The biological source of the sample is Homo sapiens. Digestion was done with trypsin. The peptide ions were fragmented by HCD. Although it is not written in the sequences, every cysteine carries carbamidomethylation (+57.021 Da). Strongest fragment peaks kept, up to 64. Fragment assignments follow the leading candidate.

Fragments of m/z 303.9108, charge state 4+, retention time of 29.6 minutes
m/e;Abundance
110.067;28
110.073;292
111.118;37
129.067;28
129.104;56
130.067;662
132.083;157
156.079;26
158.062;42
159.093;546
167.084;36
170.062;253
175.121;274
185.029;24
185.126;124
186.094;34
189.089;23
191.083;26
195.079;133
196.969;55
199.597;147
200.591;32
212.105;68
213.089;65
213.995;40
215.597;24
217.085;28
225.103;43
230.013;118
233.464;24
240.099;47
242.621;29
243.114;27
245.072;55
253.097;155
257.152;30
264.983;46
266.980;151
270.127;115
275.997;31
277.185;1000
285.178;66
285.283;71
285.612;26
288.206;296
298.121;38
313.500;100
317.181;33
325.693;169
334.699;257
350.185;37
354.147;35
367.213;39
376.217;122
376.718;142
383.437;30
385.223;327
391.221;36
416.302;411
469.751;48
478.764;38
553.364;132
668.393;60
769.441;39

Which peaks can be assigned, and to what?
175.121	y1 +R
288.206	y2 +L
416.302	y3 +K
553.364	y4 +H
277.185	y4++
185.126	y4+++
668.393	y5 +D
334.699	y5++
769.441	y6 +T
385.223	y6++
257.152	y6+++
325.693	y5-H2O++
376.217	y6-H2O++
469.751	y7-NH3++
240.099	b2-H2O
189.089	internal TD-CO
217.085	internal TD
225.103	internal DH-CO
253.097	internal DH
354.147	internal TDH
110.073	imm H
159.093	imm W

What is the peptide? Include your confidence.
QEWTDHKLR 99%